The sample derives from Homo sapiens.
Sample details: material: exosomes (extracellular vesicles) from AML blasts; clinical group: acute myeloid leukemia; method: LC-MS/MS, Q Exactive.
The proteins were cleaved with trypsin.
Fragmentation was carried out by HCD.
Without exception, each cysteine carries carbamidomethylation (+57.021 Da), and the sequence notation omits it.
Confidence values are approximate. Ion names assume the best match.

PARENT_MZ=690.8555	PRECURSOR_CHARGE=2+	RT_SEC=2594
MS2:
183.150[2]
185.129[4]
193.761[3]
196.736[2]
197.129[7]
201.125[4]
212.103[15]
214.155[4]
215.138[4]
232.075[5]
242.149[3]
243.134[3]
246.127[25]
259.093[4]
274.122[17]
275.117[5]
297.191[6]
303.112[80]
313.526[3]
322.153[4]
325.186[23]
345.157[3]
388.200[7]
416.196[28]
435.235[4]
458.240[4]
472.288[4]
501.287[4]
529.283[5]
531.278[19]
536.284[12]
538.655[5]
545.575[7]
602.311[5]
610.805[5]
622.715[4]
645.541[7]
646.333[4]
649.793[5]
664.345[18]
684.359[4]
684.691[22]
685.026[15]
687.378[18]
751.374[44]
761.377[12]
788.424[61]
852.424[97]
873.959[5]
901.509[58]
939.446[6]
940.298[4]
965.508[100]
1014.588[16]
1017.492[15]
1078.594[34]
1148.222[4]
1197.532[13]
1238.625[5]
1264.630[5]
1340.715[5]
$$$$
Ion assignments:
  322.153 y2
  435.235 y3
  536.284 y4
  664.345 y5
  751.374 y6
  852.424 y7
  965.508 y8
  1078.594 y9
  1238.625 y10
  303.112 b3
  416.196 b4
  529.283 b5
  472.288 y4-CH4SO
  646.333 y5-H2O
  687.378 y6-CH4SO
  788.424 y7-CH4SO
  901.509 y8-CH4SO
  1014.588 y9-CH4SO
  610.805 y10-H2O²⁺
  275.117 a3
  388.200 a4
  501.287 a5
  197.129 int. LT-H2O
  215.138 int. LT
  232.075 int. AC
  246.127 int. CI-CO
  274.122 int. CI
  345.157 int. ACI
  458.240 int. ACIL
Top candidate: AACILTSQTLM(ox)R [very strong, 99%]
Mass error: +4.6 ppm; Intensity explained: 74%; Cleavages seen: 9 of 11; Protein: Disco-interacting protein 2 homolog B (DIP2B, Q9P265); Residues: 1100-1111; Protein's organism: Homo sapiens; Precursor neutral mass: 1379.696 Da; Order not shown by the fragments: M11-R12